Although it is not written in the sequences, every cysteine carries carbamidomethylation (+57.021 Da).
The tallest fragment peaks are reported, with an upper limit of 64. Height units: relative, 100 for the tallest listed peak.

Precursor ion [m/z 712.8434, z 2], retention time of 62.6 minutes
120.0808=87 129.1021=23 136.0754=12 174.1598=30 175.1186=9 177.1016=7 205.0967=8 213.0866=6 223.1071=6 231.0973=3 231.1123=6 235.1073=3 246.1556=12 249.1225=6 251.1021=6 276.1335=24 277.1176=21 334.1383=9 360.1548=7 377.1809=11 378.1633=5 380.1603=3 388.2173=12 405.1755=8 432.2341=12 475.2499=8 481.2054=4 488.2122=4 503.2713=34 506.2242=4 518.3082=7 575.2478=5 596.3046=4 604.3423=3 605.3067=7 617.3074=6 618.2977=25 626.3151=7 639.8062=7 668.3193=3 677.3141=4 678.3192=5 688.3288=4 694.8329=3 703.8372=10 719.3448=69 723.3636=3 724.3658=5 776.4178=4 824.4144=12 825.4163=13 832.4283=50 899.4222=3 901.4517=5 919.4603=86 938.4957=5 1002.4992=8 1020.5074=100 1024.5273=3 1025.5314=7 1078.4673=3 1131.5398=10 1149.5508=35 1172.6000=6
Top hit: AGFETSLTDAWAR [high, 99%]
Mods: none | Mass error: -0.7 ppm | Bonds covered: 10 of 12 | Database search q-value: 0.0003 | Protein match: Lysophospholipase (PLB4.5, A0A1D8PGF0) | Position in protein: 241-253 | Observed mass: 1423.672 Da
Fragment matches: immonium F = 120.0808, y1 = 175.1186, internal GF-CO = 177.1016, internal GF = 205.0967, internal ET-H2O = 213.0866, internal ET = 231.0973, y2 = 246.1556, internal FE-CO = 249.1225, b3 = 276.1335, internal FE = 277.1176, internal GFE = 334.1383, internal FET-H2O = 360.1548, a4 = 377.1809, internal FET = 378.1633, b4 = 405.1755, y3 = 432.2341, b5-H2O = 488.2122, y4 = 503.2713, b5 = 506.2242, b6-H2O = 575.2478, y5 = 618.2977, y11-H2O^2 = 639.8062, y12-H2O^2 = 668.3193, b7-H2O = 688.3288, parent-H2O^2 = 703.8372, y6 = 719.3448, y7 = 832.4283, y8-H2O = 901.4517, y8 = 919.4603, y9-H2O = 1002.4992, y9 = 1020.5074, y10-H2O = 1131.5398, y10 = 1149.5508

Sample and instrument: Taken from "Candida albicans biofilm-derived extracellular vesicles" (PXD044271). Sample origin: Candida albicans. Conditions of this sample: strain: SC5314; material: biofilm-derived extracellular vesicles; medium: RPMI 1640 with HEPES; time: 48 h biofilm growth. Peptides were generated by digestion with trypsin. Note that the instrument was Q Exactive HF.